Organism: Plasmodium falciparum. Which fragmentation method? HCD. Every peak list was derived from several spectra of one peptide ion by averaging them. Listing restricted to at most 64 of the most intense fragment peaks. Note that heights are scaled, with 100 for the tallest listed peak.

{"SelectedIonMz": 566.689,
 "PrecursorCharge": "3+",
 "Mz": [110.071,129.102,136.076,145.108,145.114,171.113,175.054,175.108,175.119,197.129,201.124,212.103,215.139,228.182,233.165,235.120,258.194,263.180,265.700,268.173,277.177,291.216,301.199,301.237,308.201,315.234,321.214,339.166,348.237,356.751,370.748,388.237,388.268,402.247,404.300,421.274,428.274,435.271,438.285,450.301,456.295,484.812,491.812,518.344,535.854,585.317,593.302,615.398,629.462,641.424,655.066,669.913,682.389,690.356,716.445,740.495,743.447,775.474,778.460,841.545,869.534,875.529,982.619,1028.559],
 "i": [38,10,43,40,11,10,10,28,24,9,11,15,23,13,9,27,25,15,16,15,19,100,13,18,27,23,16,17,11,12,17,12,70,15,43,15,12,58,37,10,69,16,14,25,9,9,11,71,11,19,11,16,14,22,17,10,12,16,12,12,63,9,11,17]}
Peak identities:
mz,ion
291.216,y1
404.300,y2
518.344,y3
615.398,y4
308.201,y4++
716.445,y5
641.424,b4
321.214,b4++
740.495,b5
370.748,b5++
869.534,b6
435.271,b6++
982.619,b7
491.812,b7++
841.545,a6
145.108,intact tag
Top candidate: [iTRAQ4plex]-RIINVEITPNIK[iTRAQ4plex]
Est. probability: 99%
Also possible: none
Mods: an iTRAQ 4-plex tag on the N-terminus and an iTRAQ 4-plex tag on K12; Elemental formula: C71[13C]6H136N20[15N]2O20; Calculated mass: 1697.0443 Da; Explained intensity: 38%; Order not shown by the fragments: R1-N4